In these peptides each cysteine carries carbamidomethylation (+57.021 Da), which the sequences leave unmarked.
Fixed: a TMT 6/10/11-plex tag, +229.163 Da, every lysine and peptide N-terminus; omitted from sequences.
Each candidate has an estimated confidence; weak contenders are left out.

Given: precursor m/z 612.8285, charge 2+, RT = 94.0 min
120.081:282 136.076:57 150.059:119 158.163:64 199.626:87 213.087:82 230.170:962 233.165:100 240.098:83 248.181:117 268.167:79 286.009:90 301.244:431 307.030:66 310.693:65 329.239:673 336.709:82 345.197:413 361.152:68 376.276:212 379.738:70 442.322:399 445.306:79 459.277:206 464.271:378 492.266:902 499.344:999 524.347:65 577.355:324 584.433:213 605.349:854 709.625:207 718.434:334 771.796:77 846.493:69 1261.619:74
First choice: DFLLQQTM
Assignment confidence: secure
PTMs: only the fixed ones; Monoisotopic mass: 1223.6423 Da; From protein: Lactoylglutathione lyase (Glo1, Q9CPU0); Organism: Mus musculus; Peptide ends: one end was not made by the enzyme; Residues the ladder does not order: Q6-T7
Ions assigned: 150.059 -> y1; 345.197 -> b1; 492.266 -> b2; 605.349 -> b3; 718.434 -> b4; 846.493 -> b5; 361.152 -> y3-H2O; 464.271 -> a2; 577.355 -> a3; 120.081 -> imm(F); 230.170 -> cleaved tag

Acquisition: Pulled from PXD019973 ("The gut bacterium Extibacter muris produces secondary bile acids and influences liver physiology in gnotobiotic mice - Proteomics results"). Origin (species): Mus musculus. Conditions of this sample: material: liver. Proteolysis: trypsin. Acquisition instrument: Q Exactive HF.